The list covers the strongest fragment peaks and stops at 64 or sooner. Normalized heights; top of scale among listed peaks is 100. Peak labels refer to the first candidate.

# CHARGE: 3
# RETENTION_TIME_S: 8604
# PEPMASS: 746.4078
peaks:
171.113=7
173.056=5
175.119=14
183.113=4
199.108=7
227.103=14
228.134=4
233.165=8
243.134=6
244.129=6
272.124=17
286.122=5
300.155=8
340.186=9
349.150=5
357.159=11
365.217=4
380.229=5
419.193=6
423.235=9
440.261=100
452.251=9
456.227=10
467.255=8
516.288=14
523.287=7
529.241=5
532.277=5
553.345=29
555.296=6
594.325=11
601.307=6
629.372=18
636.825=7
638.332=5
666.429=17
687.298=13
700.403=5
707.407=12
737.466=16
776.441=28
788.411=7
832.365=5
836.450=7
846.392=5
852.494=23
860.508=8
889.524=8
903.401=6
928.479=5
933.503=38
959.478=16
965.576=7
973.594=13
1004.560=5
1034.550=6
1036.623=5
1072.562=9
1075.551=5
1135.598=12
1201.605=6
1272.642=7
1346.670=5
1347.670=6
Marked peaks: y(4) 440.261 | y(5) 553.345 | y(8) 852.494 | y(6) 666.429 | y(7) 737.466 | b(10) 959.478 | y(1) 175.119 | y(4)-NH3 423.235 | b(11) 1072.562 | int(ALD) 300.155 | b(13)²⁺ 636.825 | y(9) 965.576 | b(13) 1272.642 | b(12) 1201.605 | b(12)²⁺ 601.307 | y(10) 1036.623 | b(9) 846.392
Match: KEGNASGTTLLEALDAILPPAR
Probability: 99%
Chemical formula: C97H165N27O33
Bonds covered: 11 of 21
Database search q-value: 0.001
Observed mass: 2236.202 Da
Order not fixed by the main ion series: K1-T9, P19-A21

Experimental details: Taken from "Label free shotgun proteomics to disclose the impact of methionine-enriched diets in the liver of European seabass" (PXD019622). This sample is of Dicentrarchus labrax origin. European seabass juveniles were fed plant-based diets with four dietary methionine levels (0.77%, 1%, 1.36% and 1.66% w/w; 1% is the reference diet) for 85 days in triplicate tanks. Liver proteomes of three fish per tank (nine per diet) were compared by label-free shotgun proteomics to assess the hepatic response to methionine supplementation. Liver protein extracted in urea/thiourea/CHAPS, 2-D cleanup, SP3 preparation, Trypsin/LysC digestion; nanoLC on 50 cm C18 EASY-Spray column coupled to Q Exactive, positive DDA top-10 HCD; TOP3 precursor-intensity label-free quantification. The digest was prepared with trypsin. The instrument was Q Exactive.